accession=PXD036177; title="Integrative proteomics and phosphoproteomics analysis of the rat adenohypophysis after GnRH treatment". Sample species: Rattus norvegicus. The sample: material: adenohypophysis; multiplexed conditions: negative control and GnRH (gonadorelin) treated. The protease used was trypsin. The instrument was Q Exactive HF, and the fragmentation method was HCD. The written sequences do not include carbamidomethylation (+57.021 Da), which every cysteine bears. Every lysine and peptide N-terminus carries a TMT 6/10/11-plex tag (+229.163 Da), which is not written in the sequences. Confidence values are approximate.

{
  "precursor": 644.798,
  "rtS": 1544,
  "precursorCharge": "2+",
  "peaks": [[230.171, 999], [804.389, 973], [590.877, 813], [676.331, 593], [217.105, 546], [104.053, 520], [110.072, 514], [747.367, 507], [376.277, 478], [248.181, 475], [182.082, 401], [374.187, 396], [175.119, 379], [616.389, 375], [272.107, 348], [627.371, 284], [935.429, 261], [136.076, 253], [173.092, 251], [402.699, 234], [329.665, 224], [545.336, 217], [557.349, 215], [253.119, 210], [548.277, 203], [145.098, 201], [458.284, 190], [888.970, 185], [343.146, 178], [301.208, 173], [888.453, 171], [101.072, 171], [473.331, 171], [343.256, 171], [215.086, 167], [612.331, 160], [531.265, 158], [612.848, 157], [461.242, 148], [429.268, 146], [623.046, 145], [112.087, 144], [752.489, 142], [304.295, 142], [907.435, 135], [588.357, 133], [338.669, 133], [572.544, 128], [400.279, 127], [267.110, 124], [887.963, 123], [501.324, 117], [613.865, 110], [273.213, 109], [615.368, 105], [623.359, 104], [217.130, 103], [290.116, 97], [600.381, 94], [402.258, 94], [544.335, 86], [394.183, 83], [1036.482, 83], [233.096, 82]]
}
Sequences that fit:
1. CASQAGMTAY	0.98
Formula: C50[13C]4H86N13[15N]O18S2 | Matched intensity: 37% | Measured neutral mass: 1287.581 Da
Ion assignments: immonium Q (101.072), immonium M (104.053), immonium Y (136.076), y1+ (182.082), intact tag (230.171), y2+ (253.119), internal GMT-H2O (272.107), internal GMT (290.116), b2+ (461.242), b3+ (548.277), b4+ (676.331), b5+ (747.367), b6+ (804.389), a7+ (907.435), b7+ (935.429), b8+ (1036.482)